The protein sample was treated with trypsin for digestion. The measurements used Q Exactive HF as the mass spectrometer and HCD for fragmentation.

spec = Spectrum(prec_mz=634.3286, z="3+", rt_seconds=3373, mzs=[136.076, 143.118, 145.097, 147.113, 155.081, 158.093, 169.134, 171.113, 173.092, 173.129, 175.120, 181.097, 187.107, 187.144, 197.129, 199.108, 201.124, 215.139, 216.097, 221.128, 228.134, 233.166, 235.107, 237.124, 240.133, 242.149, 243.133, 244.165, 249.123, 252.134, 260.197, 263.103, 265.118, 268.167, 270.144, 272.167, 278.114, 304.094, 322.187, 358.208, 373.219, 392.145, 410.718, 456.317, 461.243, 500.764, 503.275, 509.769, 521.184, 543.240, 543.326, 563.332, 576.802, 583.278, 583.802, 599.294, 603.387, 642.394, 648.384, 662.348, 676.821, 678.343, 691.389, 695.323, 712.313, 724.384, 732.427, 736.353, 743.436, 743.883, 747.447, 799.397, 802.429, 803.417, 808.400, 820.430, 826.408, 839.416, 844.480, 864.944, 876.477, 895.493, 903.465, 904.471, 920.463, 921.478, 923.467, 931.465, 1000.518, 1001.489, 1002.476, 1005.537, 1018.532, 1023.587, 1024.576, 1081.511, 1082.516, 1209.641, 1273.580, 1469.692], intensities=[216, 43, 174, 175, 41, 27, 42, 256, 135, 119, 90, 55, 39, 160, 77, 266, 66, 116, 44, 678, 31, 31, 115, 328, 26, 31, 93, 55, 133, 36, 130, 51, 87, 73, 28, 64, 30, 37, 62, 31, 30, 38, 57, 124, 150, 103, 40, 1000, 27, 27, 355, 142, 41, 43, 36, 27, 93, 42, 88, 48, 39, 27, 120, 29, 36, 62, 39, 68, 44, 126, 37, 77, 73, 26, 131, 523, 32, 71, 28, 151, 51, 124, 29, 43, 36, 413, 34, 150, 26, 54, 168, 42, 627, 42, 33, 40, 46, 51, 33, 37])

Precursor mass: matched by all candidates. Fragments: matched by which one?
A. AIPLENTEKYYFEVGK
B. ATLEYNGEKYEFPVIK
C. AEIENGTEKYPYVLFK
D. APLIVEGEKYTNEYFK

Choice B, ATLEYNGEKYEFPVIK. Totals of matched b and y ions: 1 for A, 13 for B, 1 for C and 1 for D.

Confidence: 99%
Ion assignments: 147.113 is y(1); 260.197 is y(2); 456.317 is y(4); 603.387 is y(5); 732.427 is y(6); 895.493 is y(7); 1023.587 is y(8); 1209.641 is y(10); 662.348 is y(11)^2; 743.883 is y(12)^2; 808.400 is y(13)^2; 864.944 is y(14)^2; 173.092 is b(2); 358.208 is y(6)-NH3^2; 799.397 is y(13)-H2O^2; 155.081 is b(2)-H2O; 268.167 is b(3)-H2O; 145.097 is a(2); 136.076 is immonium Y
Another precursor seems to contribute: TFPTEGAGAIFR, charge 2, m/z 633.83; its peaks: 175.120 is y(1); 249.123 is b(2); 322.187 is y(2); 563.332 is y(5); 691.389 is y(7); 820.430 is y(8); 921.478 is y(9); 1018.532 is y(10)